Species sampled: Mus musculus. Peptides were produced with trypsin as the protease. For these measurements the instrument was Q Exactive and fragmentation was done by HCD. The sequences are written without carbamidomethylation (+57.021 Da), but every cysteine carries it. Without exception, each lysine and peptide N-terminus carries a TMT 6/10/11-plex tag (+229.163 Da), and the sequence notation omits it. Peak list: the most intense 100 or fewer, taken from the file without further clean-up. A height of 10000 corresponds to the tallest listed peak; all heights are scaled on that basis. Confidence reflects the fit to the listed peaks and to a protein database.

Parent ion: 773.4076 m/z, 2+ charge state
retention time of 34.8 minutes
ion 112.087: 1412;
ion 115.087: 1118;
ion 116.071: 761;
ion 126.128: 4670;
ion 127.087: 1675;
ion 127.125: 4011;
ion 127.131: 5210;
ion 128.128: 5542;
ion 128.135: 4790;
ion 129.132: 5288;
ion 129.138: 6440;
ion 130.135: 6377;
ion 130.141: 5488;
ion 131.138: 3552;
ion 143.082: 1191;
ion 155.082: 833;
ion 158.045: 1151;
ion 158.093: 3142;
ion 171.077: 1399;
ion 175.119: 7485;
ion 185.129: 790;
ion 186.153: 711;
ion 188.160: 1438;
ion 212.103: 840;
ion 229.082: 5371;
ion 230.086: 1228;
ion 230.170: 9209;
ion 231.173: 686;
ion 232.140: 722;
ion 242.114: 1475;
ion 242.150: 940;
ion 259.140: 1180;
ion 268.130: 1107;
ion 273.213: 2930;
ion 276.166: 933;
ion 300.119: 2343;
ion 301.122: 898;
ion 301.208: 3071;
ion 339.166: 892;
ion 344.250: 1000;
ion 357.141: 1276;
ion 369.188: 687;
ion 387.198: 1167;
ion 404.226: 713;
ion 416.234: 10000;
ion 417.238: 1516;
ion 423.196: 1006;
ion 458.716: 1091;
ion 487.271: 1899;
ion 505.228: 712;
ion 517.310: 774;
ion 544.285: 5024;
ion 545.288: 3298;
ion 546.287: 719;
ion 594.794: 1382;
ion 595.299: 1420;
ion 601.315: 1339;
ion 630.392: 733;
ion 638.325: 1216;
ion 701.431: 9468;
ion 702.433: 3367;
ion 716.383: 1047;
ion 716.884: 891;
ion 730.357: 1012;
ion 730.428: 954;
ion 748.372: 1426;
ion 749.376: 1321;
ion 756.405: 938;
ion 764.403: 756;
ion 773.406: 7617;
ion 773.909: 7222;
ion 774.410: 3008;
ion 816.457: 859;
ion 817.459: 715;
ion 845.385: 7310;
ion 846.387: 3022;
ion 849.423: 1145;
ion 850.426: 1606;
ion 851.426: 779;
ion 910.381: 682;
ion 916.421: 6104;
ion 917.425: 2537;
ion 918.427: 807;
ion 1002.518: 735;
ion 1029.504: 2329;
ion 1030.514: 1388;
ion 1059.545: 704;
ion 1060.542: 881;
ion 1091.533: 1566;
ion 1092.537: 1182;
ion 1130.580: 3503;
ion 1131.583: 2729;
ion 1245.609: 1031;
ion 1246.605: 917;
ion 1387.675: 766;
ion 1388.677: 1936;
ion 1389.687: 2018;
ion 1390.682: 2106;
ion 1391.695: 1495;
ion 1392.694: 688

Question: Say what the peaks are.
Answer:
m/z 112.087: R-NH3 immonium
m/z 126.128: reporter ion
m/z 127.125: reporter ion
m/z 127.131: reporter ion
m/z 128.128: reporter ion
m/z 128.135: reporter ion
m/z 129.132: reporter ion
m/z 129.138: reporter ion
m/z 130.135: reporter ion
m/z 130.141: reporter ion
m/z 131.138: reporter ion
m/z 158.093: y1-NH3
m/z 175.119: y1
m/z 185.129: int(AI)
m/z 230.170: whole tag
m/z 231.173: whole tag isotope
m/z 242.150: int(LQ)
m/z 259.140: y2-NH3
m/z 273.213: a1
m/z 276.166: y2
m/z 301.208: b1
m/z 387.198: y3-NH3
m/z 404.226: y3
m/z 416.234: b2
m/z 417.238: b2 isotope
m/z 487.271: b3
m/z 517.310: y4
m/z 601.315: b5
m/z 630.392: y5
m/z 701.431: y6
m/z 702.433: y6 isotope
m/z 730.357: b6
m/z 764.403: prec-H2O^2+
m/z 773.406: prec^2+
m/z 773.909: prec^2+ isotope
m/z 774.410: prec^2+ 2nd isotope
m/z 816.457: y7
m/z 817.459: y7 isotope
m/z 845.385: b7
m/z 846.387: b7 isotope
m/z 916.421: b8
m/z 917.425: b8 isotope
m/z 918.427: b8 2nd isotope
m/z 1002.518: y9
m/z 1029.504: b9
m/z 1030.514: b9 isotope
m/z 1059.545: y10
m/z 1060.542: y10 isotope
m/z 1130.580: y11
m/z 1131.583: y11 isotope
m/z 1245.609: y12
m/z 1246.605: y12 isotope

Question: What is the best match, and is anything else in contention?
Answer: {"ADAGGEDAILQTR": 0.99}

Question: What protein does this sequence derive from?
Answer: Ubiquitin-like-conjugating enzyme ATG3 (Atg3, Q9CPX6), residues 186 to 198.